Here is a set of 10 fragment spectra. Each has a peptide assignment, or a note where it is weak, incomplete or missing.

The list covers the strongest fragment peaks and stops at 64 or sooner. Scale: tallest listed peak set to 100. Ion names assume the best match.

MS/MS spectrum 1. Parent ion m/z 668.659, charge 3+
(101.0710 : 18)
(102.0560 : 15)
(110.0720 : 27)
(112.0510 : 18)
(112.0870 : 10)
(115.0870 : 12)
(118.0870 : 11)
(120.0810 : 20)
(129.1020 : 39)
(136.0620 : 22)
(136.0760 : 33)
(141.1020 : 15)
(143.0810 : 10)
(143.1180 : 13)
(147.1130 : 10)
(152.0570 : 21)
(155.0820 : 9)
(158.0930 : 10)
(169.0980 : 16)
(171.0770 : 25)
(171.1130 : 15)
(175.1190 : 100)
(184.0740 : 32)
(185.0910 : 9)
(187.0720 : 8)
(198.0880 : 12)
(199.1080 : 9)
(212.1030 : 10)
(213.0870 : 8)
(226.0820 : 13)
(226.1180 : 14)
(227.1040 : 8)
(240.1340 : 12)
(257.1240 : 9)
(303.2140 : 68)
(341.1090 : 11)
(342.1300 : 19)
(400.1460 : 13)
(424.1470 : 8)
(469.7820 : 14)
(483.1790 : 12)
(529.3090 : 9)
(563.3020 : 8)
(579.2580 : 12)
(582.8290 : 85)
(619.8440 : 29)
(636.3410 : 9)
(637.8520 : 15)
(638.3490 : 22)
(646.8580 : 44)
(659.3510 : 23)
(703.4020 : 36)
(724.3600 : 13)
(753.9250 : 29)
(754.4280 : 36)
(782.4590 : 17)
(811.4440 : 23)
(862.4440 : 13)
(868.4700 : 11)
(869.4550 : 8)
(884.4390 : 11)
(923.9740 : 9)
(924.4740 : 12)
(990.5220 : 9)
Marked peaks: 175.1190 = y1 +R, 303.2140 = y2 +K, 529.3090 = y4 +PE, 782.4590 = y7 +PGV, 469.7820 = y8++ +R, 582.8290 = y10++ +PE, 646.8580 = y11++ +Q, 703.4020 = y12++ +I, 753.9250 = y13++ +T, 811.4440 = y14++ +D, 868.4700 = y15++ +N, 158.0930 = y1-NH3, 637.8520 = y11-H2O++, 638.3490 = y11-NH3++, 171.0770 = b2-H3PO4, 400.1460 = b4-H3PO4, 155.0820 = internal-PG, 199.1080 = internal-PE-CO, 226.1180 = internal-QP, 227.1040 = internal-PE, 101.0710 = Q immonium, 102.0560 = E immonium, 112.0870 = R-NH3 immonium, 754.4280 = y13++ M+1
Leading candidate: S[Phospho]TNDTIQPERPGVPEKR [65%]; else ST[Phospho]NDTIQPERPGVPEKR [35%]
These differ only in where the modification sits.

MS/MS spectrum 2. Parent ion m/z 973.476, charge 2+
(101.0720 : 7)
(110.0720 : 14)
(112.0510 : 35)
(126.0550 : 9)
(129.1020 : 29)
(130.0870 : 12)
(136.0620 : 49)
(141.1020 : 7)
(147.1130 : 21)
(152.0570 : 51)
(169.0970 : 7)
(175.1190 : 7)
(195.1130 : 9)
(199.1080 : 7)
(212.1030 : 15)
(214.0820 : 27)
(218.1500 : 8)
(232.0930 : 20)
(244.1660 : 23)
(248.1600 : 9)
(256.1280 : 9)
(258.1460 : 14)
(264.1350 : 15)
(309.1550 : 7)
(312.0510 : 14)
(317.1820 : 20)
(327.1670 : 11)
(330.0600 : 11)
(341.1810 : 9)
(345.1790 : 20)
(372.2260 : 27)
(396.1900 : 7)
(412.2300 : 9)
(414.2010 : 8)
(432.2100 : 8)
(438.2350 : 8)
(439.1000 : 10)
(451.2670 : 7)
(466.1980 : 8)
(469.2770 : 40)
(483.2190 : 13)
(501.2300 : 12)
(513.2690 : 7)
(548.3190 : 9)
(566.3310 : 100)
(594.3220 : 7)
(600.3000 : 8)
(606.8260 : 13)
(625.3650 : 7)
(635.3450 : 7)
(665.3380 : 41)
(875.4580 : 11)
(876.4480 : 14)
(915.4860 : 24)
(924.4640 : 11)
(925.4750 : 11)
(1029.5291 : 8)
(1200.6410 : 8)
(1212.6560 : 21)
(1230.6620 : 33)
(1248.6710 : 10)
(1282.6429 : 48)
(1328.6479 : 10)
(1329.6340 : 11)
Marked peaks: 147.1130 = y1 +K, 218.1500 = y2 +A, 372.2260 = y4 +PG, 469.2770 = y5 +P, 566.3310 = y6 +P, 1328.6479 = y13, 232.0930 = b3 +SSG, 345.1790 = b4 +L, 432.2100 = b5 +S, 1029.5291 = b11, 129.1020 = y1-H2O, 130.0870 = y1-NH3, 258.1460 = y3-NH3, 635.3450 = y7-H3PO4, 1230.6620 = y13-H3PO4, 214.0820 = b3-H2O, 327.1670 = b4-H2O, 414.2010 = b5-H2O, 501.2300 = b6-H2O, 600.3000 = b7-H2O, 1282.6429 = b14-H3PO4, 317.1820 = a4, 141.1020 = internal-PA-CO, 169.0970 = internal-PA, 195.1130 = internal-PP, 256.1280 = internal-PAS, 412.2300 = internal-PASR
Leading candidate: SSGLSSVPASRPSS[Phospho]PPPGAK [90%]; else SSGLSSVPASRPS[Phospho]SPPPGAK [5%]
These differ only in where the modification sits.

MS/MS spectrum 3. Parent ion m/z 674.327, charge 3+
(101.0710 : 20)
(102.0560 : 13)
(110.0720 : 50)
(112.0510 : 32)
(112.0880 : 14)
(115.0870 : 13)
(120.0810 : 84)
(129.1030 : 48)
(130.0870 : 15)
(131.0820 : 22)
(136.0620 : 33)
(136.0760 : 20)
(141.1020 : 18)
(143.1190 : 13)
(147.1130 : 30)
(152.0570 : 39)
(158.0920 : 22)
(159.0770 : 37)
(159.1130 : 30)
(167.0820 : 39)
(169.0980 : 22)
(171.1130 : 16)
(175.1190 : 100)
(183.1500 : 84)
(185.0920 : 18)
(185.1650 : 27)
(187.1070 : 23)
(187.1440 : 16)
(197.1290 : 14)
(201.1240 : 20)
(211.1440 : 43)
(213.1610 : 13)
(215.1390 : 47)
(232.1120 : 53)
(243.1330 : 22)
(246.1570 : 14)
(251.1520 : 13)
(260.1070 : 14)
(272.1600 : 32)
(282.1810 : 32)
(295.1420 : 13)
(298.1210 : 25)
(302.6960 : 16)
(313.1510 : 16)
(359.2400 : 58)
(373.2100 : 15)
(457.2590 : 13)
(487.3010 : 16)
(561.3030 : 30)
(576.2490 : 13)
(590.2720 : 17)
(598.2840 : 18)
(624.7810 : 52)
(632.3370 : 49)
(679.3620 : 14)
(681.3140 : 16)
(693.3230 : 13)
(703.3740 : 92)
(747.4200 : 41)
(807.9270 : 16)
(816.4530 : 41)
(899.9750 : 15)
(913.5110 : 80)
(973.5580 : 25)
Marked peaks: 175.1190 = y1 +R, 246.1570 = y2 +A, 359.2400 = y3 +L, 561.3030 = y5 +SD, 632.3370 = y6 +A, 703.3740 = y7 +A, 816.4530 = y8 +L, 913.5110 = y9 +P, 457.2590 = y9++, 158.0920 = y1-NH3, 102.0560 = a1, 282.1810 = internal-PLA, 295.1420 = internal-PSQ-H2O, 313.1510 = internal-PSQ, 598.2840 = internal-PSQVAD, 101.0710 = Q immonium, 112.0880 = R-NH3 immonium
Leading candidate: EST[Phospho]PSQVADLPLAASDLAR [45%]; else ES[Phospho]TPSQVADLPLAASDLAR [25%]; else ESTPS[Phospho]QVADLPLAASDLAR [20%]
These differ only in where the modification sits.

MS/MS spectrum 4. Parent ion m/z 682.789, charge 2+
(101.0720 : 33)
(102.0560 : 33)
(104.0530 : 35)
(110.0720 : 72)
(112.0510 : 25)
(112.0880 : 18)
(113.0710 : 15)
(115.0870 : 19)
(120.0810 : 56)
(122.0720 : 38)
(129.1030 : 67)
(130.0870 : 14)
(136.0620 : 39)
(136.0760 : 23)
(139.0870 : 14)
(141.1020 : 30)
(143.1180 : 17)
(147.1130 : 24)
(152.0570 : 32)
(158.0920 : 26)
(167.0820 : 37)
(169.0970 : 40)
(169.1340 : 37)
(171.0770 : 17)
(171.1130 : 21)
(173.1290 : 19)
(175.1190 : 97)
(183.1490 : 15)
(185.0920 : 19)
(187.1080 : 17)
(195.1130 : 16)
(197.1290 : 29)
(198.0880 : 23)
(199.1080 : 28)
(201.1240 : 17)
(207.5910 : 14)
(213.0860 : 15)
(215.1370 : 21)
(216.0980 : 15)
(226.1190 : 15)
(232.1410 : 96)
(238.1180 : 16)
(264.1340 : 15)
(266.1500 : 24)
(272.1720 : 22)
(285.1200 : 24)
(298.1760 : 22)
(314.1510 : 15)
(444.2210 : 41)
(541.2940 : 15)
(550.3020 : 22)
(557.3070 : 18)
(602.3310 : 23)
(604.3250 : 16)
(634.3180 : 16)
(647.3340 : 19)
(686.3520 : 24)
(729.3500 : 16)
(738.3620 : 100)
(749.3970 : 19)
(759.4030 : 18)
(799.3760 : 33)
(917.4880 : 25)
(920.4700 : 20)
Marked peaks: 175.1190 = y1 +R, 738.3620 = y6, 158.0920 = y1-NH3, 920.4700 = y8-H3PO4, 101.0720 = Q immonium, 104.0530 = M immonium, 112.0880 = R-NH3 immonium, 120.0810 = F immonium
Leading candidate: MSQS[Phospho]LPSFTMR [85%]

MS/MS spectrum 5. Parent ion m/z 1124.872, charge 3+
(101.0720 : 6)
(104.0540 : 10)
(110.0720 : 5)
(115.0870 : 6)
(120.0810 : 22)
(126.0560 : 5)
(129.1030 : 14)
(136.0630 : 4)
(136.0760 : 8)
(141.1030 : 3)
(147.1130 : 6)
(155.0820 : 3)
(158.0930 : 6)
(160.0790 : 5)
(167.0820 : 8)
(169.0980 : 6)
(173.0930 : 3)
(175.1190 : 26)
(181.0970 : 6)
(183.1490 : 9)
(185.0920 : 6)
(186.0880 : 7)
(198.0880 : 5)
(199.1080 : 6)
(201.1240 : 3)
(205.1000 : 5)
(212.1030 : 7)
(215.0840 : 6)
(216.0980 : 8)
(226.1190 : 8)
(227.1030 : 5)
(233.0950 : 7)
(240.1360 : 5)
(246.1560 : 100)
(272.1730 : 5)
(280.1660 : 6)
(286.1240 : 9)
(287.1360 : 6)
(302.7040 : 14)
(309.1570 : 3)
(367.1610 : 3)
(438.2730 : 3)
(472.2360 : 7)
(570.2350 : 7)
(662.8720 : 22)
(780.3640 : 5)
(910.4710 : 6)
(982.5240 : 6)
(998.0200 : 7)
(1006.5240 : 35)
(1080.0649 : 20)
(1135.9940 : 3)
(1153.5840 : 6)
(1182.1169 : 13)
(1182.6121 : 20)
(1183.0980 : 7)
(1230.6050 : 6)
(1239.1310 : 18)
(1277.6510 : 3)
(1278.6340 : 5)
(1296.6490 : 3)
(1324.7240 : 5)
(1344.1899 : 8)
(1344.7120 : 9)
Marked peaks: 175.1190 = y1 +R, 246.1560 = y2 +A, 181.0970 = y3++ +D, 982.5240 = y9, 1324.7240 = y12 +SVR, 662.8720 = y12++, 1006.5240 = y19++, 1080.0649 = y20++ +F, 1153.5840 = y21++ +F, 1182.1169 = y22++ +G, 1239.1310 = y23++ +N, 1344.1899 = y25++ +PI, 233.0950 = b2 +MT, 158.0930 = y1-NH3, 998.0200 = y19-NH3++, 1230.6050 = y23-NH3++, 215.0840 = b2-H2O, 286.1240 = b3-H2O, 205.1000 = a2, 155.0820 = internal-TA-H2O, 167.0820 = internal-SP-H2O, 173.0930 = internal-TA, 185.0920 = internal-SP, 186.0880 = internal-AN, 198.0880 = internal-NT-H2O, 199.1080 = internal-PT, 201.1240 = internal-VT, 216.0980 = internal-NT, 287.1360 = internal-TAN, 101.0720 = Q immonium, 104.0540 = M immonium, 120.0810 = F immonium, 1182.6121 = y22++ M+1
Leading candidate: MTANTS[Phospho]PINGFFPTSSVTDSVRPLQSPVDAR [75%]; else MTANT[Phospho]SPINGFFPTSSVTDSVRPLQSPVDAR [10%]
These differ only in where the modification sits.

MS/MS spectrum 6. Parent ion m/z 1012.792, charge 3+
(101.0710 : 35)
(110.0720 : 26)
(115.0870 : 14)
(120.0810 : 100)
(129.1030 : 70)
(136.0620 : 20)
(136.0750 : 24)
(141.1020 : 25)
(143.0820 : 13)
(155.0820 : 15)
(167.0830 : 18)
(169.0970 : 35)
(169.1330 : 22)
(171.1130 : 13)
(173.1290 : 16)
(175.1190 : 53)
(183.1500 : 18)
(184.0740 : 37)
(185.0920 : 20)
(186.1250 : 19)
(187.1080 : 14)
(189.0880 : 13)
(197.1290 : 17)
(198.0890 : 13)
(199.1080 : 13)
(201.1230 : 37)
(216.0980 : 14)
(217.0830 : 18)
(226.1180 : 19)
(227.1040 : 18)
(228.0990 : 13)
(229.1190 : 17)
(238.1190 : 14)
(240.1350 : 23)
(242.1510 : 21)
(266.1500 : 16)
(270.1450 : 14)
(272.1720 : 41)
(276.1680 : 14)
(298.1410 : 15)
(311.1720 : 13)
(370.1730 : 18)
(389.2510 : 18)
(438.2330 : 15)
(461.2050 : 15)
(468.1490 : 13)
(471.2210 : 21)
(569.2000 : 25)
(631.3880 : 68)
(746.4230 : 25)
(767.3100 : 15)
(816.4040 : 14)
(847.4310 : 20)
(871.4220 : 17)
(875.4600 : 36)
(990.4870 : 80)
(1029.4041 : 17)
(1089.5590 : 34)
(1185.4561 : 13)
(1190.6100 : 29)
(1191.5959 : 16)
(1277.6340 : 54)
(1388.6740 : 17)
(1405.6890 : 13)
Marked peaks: 175.1190 = y1 +R, 276.1680 = y2 +T, 389.2510 = y3 +L, 631.3880 = y6 +GGK, 746.4230 = y7 +D, 875.4600 = y8 +E, 438.2330 = y8++, 990.4870 = y9 +D, 1089.5590 = y10 +V, 1190.6100 = y11 +T, 1277.6340 = y12 +S, 1405.6890 = y13 +Q, 186.1250 = b2 +KG, 468.1490 = b4 +S[Phospho]D, 569.2000 = b5 +T, 767.3100 = b7 +PT, 1029.4041 = b9 +FD, 1388.6740 = y13-NH3, 169.0970 = b2-NH3, 370.1730 = b4-H3PO4, 471.2210 = b5-H3PO4, 816.4040 = b8-H3PO4, 1185.4561 = b11-H2O, 171.1130 = internal-TP-CO, 173.1290 = internal-VT-CO, 187.1080 = internal-SV, 189.0880 = internal-ST, 198.0890 = internal-QS-H2O, 199.1080 = internal-TP, 201.1230 = internal-VT, 216.0980 = internal-QS, 217.0830 = internal-DT, 229.1190 = internal-DL, 242.1510 = internal-LQ, 461.2050 = internal-PTFD, 101.0710 = Q immonium, 120.0810 = F immonium
Leading candidate: KGS[Phospho]DTPTFDSSVTDLQSTVDEDGGKLTR [70%]; else KGSDT[Phospho]PTFDSSVTDLQSTVDEDGGKLTR [25%]
These differ only in where the modification sits.

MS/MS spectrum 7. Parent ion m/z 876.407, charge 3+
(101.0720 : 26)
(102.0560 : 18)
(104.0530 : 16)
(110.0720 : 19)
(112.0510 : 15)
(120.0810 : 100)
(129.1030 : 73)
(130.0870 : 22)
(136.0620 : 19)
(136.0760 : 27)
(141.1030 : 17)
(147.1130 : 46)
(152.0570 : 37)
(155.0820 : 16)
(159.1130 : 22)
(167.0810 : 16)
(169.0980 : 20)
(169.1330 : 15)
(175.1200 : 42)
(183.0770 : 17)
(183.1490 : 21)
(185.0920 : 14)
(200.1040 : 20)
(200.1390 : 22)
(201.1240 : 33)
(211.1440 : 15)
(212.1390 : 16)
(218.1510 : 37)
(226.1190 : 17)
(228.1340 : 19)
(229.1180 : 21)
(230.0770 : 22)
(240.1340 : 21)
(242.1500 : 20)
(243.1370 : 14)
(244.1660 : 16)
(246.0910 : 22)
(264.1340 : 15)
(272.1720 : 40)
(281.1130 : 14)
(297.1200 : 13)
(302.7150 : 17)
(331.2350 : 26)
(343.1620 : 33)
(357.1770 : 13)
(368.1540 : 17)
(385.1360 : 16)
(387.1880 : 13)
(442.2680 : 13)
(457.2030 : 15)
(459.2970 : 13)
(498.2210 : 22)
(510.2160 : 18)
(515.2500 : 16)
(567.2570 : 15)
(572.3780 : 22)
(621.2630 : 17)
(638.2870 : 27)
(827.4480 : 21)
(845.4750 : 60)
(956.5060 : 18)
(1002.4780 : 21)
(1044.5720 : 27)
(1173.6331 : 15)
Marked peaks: 147.1130 = y1 +K, 218.1510 = y2 +A, 331.2350 = y3 +I, 459.2970 = y4 +Q, 572.3780 = y5 +L, 845.4750 = y8 +GTD, 1044.5720 = y10 +AQ, 129.1030 = y1-H2O, 130.0870 = y1-NH3, 200.1390 = y2-H2O, 201.1240 = y2-NH3, 442.2680 = y4-NH3, 956.5060 = y9-NH3, 343.1620 = internal-IND, 357.1770 = internal-DLQ, 387.1880 = internal-GTDL, 457.2030 = internal-NIND, 101.0720 = Q immonium, 102.0560 = E immonium, 104.0530 = M immonium
Leading candidate: ASSS[Phospho]ANGVMNINDLEAQGTDLQIAK [35%]; else ASS[Phospho]SANGVMNINDLEAQGTDLQIAK [25%]; else AS[Phospho]SSANGVMNINDLEAQGTDLQIAK [25%]
These differ only in where the modification sits.

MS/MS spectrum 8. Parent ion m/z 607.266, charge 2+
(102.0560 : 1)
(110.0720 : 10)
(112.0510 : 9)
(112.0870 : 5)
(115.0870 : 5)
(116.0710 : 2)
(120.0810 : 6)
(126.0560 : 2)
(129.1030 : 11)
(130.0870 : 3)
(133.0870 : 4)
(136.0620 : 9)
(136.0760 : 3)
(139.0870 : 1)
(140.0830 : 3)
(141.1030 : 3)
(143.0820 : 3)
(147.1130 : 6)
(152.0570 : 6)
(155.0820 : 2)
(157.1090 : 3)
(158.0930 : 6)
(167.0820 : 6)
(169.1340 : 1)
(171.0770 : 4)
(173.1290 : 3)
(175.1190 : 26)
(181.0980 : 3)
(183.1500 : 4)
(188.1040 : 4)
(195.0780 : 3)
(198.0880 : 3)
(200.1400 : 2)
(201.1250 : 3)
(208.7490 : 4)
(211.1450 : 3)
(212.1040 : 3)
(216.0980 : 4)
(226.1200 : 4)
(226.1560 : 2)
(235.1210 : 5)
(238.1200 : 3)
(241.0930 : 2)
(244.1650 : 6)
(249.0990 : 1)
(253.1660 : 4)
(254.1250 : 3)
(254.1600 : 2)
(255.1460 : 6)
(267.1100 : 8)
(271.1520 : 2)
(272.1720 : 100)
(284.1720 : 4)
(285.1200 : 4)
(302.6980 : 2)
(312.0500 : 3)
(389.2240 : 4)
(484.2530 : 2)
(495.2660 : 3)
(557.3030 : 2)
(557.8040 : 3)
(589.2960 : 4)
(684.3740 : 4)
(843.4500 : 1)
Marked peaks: 175.1190 = y1 +R, 272.1720 = y2 +P, 484.2530 = y4 +PD, 684.3740 = y6 +SI, 216.0980 = b2 +NT, 157.1090 = y1-H2O, 158.0930 = y1-NH3, 254.1600 = y2-H2O, 255.1460 = y2-NH3, 198.0880 = b2-H2O, 285.1200 = b3-H3PO4, 188.1040 = a2, 173.1290 = internal-SI-CO, 183.1500 = internal-IP-CO, 201.1250 = internal-SI, 211.1450 = internal-IP, 112.0870 = R-NH3 immonium, 120.0810 = F immonium
Leading candidate: NTS[Phospho]FSIPDPR [85%]; else NTSFS[Phospho]IPDPR [5%]; else NT[Phospho]SFSIPDPR [5%]
These differ only in where the modification sits.

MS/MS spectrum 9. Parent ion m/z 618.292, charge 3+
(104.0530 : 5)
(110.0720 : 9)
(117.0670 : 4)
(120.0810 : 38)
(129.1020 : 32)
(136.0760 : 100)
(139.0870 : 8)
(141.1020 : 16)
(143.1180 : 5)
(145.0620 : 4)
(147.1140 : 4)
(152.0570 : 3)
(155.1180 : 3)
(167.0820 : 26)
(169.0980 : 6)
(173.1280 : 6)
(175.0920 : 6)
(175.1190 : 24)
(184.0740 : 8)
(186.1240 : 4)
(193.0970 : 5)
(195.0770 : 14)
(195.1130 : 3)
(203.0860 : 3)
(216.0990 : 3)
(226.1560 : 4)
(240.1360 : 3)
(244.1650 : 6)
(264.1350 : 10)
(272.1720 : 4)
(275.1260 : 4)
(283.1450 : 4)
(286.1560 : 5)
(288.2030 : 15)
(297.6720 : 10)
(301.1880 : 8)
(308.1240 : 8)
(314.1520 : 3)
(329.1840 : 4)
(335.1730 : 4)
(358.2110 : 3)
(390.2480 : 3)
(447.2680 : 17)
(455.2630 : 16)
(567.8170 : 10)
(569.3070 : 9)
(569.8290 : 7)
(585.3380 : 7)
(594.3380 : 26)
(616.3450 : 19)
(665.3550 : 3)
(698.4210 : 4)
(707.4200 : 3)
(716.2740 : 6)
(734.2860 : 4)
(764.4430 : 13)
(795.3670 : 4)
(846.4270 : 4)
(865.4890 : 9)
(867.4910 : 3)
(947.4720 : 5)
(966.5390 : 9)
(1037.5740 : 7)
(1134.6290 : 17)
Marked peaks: 175.1190 = y1 +R, 390.2480 = y3 +SK, 447.2680 = y4 +G, 594.3380 = y5 +F, 297.6720 = y5++, 707.4200 = y6 +I, 764.4430 = y7 +G, 865.4890 = y8 +T, 966.5390 = y9 +T, 1037.5740 = y10 +A, 1134.6290 = y11 +P, 567.8170 = y11++, 616.3450 = y12++ +P, 145.0620 = b2 +SG, 308.1240 = b3 +Y, 117.0670 = a2, 141.1020 = internal-PA-CO, 169.0980 = internal-PA, 195.1130 = internal-PP, 120.0810 = F immonium, 136.0760 = Y immonium
Leading candidate: SGYFS[Phospho]PPATTGIFGSKR [98%]

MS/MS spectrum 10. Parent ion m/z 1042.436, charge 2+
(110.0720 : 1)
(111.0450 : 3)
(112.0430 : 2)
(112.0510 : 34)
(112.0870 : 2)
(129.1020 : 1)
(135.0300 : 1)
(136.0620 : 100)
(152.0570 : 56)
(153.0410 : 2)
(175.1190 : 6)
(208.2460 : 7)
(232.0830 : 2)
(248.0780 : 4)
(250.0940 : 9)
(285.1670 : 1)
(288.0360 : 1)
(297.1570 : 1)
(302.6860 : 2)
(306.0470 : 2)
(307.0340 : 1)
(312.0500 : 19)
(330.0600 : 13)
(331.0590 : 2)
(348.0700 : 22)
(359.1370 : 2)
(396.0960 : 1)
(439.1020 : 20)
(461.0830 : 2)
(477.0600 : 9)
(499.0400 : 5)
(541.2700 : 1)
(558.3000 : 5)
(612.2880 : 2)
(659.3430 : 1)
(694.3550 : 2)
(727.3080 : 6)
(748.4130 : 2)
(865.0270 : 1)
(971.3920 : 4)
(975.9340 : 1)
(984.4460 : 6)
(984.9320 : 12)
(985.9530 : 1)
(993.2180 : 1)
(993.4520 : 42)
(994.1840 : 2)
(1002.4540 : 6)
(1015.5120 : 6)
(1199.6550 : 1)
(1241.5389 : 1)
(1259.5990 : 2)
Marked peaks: 175.1190 = y1 +R, 558.3000 = y5, 659.3430 = y6 +T, 1015.5120 = y9 +ENL, 1259.5990 = y11 +ED, 285.1670 = b2 +RQ, 541.2700 = y5-NH3, 612.2880 = b6-H3PO4, 727.3080 = b7-H3PO4, 971.3920 = b9-H3PO4, 993.4520 = parent-H3PO4++, 112.0870 = R-NH3 immonium
Leading candidate: RQGSNS[Phospho]DEDENLTPAQSR [55%]; else RQGS[Phospho]NSDEDENLTPAQSR [35%]
These differ only in where the modification sits.

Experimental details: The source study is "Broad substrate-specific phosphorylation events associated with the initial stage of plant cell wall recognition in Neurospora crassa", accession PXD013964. The sample was obtained from Neurospora crassa. Proteins were subjected to digestion with trypsin. Instrument | Q Exactive.